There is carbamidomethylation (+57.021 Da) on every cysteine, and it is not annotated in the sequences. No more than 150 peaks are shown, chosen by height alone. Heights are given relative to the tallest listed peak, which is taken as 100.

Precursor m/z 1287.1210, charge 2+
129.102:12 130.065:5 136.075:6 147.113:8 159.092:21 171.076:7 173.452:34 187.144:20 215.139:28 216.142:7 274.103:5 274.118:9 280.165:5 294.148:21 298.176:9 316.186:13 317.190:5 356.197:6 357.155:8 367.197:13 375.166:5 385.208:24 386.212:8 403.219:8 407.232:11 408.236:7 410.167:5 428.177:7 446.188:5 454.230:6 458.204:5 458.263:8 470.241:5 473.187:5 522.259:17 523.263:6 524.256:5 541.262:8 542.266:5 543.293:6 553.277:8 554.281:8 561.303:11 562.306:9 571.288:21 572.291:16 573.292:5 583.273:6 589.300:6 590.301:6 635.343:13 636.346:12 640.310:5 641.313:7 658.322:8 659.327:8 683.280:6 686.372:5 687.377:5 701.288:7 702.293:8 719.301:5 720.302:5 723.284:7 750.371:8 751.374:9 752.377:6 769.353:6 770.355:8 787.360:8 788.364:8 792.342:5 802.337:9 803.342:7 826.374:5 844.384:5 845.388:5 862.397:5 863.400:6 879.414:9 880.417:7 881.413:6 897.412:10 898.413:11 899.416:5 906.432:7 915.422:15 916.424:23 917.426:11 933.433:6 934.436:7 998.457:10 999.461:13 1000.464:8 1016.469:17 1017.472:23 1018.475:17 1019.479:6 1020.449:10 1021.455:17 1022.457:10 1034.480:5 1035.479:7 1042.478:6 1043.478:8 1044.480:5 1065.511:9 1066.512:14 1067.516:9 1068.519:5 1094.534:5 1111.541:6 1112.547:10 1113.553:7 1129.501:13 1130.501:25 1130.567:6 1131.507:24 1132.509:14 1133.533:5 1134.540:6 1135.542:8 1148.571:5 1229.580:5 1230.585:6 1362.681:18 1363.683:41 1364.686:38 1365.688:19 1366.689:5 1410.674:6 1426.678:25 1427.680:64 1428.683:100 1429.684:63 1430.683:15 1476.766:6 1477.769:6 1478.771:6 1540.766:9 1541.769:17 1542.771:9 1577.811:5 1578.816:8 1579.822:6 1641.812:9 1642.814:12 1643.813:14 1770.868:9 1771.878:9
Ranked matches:
#1 TLTSWSEGATLPTVSYEDLDIM[Oxidation]K: 99%
Mods: oxidation on M22
Calculated monoisotopic mass: 2572.2255 Da
Precursor mass error: +0.8 ppm
Explained intensity: 31%
Cleavages seen: 17 of 22
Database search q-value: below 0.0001
From protein: Fumarate reductase flavoprotein subunit (frdA, A0AA86AJI6)
Protein positions: 569-591
Observed mass: 2572.227 Da
Residues whose order the peaks leave open: T1-L2, S6-G8, P12-V14
Labelled peaks: 129.102 = y1-H2O | 136.075 = imm Y | 147.113 = y1 | 159.092 = imm W | 187.144 = a2 | 215.139 = b2 | 216.142 = b2 13C | 274.103 = int(SEG) | 294.148 = y2 | 298.176 = b3-H2O | 316.186 = b3 | 317.190 = b3 13C | 357.155 = int(TSW-H2O) | 375.166 = int(TSW) | 385.208 = b4-H2O | 386.212 = b4-H2O 13C | 403.219 = b4 | 407.232 = y3 | 458.263 = y4-CH4SO | 473.187 = int(EDLD) | 522.259 = y4 | 523.263 = y4 13C | 561.303 = a5 | 571.288 = b5-H2O | 572.291 = b5-H2O 13C | 573.292 = b5-H2O 13C2 | 589.300 = b5 | 635.343 = y5 | 658.322 = b6-H2O | 686.372 = y6-CH4SO | 750.371 = y6 | 787.360 = b7-H2O | 788.364 = b7-H2O 13C | 844.384 = b8-H2O | 845.388 = b8-H2O 13C | 862.397 = b8 | 879.414 = y7 | 880.417 = y7 13C | 881.413 = y7 13C2 | 915.422 = b9-H2O | 933.433 = b9 | 1016.469 = b10-H2O | 1034.480 = b10 | 1042.478 = y8 | 1065.511 = y9-CH4SO | 1129.501 = y9 | 1362.681 = y12-CH4SO | 1426.678 = y12

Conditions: Species listed for the study: Sulfurospirillum multivorans and Sulfurospirillum cavolei NBRC 109482. The sample: material: cells; extract: crude extract, short SDS gel cleanup. The peptides come from proteins digested with trypsin. Fragmentation was carried out by HCD, with Orbitrap Fusion as the instrument.